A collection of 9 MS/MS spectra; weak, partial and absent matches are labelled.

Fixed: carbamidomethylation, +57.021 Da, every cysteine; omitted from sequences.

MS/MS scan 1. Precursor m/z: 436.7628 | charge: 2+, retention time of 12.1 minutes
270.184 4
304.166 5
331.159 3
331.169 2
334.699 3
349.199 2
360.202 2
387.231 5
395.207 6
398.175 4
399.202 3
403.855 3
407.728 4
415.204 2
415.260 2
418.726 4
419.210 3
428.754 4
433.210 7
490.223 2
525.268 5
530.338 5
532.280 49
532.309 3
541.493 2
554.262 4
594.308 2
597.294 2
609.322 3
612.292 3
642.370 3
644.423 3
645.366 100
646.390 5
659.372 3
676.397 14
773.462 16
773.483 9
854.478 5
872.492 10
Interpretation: VKIVEER
Posterior probability: 0.95
Formula: C38H69N11O12
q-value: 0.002
Identified fragments: 304.166 y2, 387.231 y6^2, 433.210 y3, 532.280 y4, 645.366 y5, 773.462 y6

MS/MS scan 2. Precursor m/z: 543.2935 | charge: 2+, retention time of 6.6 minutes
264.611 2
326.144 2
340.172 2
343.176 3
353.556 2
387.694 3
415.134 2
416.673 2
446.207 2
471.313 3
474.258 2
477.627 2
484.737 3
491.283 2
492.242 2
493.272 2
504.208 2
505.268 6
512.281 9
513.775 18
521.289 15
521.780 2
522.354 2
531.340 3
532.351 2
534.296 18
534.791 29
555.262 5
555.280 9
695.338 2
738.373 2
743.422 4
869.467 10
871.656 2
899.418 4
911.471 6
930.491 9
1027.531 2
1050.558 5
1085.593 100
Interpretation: RGEPDVTRR
Posterior probability: 0.30
Identified fragments: 326.144 b3-NH3, 343.176 b3, 531.340 y4, 534.296 precursor-H2O^2, 534.791 precursor-NH3^2, 555.262 b5, 743.422 y6, 911.471 b8, 1085.593 precursor

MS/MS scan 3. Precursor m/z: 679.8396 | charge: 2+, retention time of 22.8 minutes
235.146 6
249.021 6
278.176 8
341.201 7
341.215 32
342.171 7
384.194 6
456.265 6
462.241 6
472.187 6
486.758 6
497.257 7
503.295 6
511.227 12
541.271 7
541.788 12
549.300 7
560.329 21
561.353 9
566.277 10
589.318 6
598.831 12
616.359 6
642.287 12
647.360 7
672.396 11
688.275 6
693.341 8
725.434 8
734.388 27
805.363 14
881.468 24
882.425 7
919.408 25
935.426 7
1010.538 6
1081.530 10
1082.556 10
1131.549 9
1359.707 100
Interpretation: not identified

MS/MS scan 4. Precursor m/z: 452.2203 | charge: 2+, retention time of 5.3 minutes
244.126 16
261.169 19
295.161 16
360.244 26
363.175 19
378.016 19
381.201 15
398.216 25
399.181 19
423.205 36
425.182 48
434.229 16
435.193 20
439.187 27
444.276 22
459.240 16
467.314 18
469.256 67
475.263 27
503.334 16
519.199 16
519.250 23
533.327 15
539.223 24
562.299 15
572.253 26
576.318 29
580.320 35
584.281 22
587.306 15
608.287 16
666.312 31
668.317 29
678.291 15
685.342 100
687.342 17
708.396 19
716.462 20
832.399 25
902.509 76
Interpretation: AFTDAHNK
Posterior probability: 0.80
Identified fragments: 244.126 y2-NH3, 398.216 y3, 435.193 b4, 469.256 y4, 584.281 y5, 685.342 y6, 832.399 y7

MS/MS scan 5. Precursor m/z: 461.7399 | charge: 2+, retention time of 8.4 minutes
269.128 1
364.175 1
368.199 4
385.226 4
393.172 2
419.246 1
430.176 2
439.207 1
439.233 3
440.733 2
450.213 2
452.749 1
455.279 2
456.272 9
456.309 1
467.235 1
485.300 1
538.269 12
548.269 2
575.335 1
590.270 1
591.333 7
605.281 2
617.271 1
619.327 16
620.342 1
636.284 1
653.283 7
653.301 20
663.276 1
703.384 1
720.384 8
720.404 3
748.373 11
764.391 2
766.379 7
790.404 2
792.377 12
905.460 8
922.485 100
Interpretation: LRDAYER
Posterior probability: 0.85
Formula: C39H63N13O13
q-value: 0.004
Identified fragments: 368.199 b3-NH3, 385.226 b3, 439.233 b4-NH3, 467.235 y3, 538.269 y4, 591.333 a5, 619.327 b5, 653.301 y5, 748.373 b6, 792.377 y6-NH3, 922.485 precursor

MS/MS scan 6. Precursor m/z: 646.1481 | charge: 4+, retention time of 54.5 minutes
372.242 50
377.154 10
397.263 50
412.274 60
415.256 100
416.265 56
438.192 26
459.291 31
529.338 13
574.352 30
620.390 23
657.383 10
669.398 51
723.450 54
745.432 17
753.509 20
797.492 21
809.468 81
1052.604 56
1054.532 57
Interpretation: no confident match

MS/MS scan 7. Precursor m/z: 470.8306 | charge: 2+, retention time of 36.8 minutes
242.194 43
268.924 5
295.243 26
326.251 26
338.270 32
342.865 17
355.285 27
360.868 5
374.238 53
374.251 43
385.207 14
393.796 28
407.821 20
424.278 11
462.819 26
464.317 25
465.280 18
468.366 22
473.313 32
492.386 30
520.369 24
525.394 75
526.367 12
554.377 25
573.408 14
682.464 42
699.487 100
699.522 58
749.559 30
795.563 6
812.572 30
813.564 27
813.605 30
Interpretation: KLLLVNLK
Posterior probability: 0.55
Identified fragments: 374.238 y3, 473.313 y4, 699.487 y6, 812.572 y7

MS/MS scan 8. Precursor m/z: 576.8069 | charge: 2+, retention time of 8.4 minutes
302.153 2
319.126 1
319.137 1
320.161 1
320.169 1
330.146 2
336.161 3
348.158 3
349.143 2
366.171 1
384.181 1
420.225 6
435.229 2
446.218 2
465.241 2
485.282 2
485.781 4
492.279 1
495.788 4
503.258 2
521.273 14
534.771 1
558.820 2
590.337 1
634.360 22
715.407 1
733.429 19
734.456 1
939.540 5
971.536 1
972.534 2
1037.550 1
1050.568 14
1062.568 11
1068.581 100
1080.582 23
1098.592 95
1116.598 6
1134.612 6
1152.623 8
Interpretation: no peptide assigned

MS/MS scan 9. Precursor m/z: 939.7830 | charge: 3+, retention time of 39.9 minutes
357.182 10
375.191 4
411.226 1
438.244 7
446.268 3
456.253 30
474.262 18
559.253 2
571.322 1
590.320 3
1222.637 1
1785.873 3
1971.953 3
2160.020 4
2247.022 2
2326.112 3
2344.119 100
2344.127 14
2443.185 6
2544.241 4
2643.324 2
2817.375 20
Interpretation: unidentified

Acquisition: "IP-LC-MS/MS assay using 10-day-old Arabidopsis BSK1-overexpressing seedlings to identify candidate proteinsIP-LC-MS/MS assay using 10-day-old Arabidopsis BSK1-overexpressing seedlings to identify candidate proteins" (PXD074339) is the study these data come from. In terms of species, the sample is from Arabidopsis thaliana. Recorded for this sample: material: seedlings; time: 10 days; extract: anti-GFP immunoprecipitation. Proteolytic enzyme: trypsin. Instrument: timsTOF Pro; fragmentation: CID.